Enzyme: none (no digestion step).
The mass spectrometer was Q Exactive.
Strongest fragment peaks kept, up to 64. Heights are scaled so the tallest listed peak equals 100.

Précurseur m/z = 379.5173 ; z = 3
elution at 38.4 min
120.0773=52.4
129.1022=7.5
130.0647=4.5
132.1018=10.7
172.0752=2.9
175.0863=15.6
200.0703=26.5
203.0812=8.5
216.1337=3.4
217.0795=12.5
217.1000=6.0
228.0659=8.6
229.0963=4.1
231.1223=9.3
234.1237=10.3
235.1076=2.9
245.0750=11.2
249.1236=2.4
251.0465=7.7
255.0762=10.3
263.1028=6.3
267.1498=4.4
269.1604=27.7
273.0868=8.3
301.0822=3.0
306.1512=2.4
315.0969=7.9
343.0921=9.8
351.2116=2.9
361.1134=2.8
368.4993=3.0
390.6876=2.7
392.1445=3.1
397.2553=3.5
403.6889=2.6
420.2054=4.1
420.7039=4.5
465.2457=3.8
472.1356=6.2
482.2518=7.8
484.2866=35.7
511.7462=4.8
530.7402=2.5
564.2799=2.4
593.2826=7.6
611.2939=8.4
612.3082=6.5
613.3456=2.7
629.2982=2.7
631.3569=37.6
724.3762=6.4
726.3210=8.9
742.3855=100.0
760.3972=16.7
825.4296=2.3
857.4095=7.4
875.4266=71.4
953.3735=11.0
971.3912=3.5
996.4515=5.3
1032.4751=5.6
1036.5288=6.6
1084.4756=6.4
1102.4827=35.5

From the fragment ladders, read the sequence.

With a charge of 3+, the precursor at m/z 379.5173 amounts to 1135.530 Da as a neutral molecule.

The y series is read from the C-terminus and starts from water plus a proton (19.018):
y1 132.1018: +113.0840 = L/I
y2 269.1604: +137.0586 = H
y3 397.2553: +128.0949 = K
y4 484.2866: +87.0313 = S
y5 631.3569: +147.0703 = F
y6 760.3972: +129.0403 = E
y7 875.4266: +115.0294 = D
What is left from the last y ion to MH+: 261.11 = a gap (could be F + N, in either order)

Putting the steps together: [261.11 Da]DEFSKHL. This is not a full sequence. Mass does not tell L from I, so L stands for either.

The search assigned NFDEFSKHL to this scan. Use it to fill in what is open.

261.11 Da is NF, whose residues add up to 261.111.
Its calculated mass is 1135.530 Da, and the precursor gives 1135.530.

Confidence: 99%
Ions assigned: 132.1018 y1 | 269.1604 y2 | 397.2553 y3 | 484.2866 y4 | 631.3569 y5 | 760.3972 y6 | 875.4266 y7 | 511.7462 y8(2+) | 613.3456 y5-18 | 742.3855 y6-18 | 857.4095 y7-18 | 234.1237 a2 | 216.1337 int(SK) | 217.0795 int(DE-28) | 235.1076 int(FS) | 245.0750 int(DE) | 263.1028 int(FD) | 392.1445 int(FDE)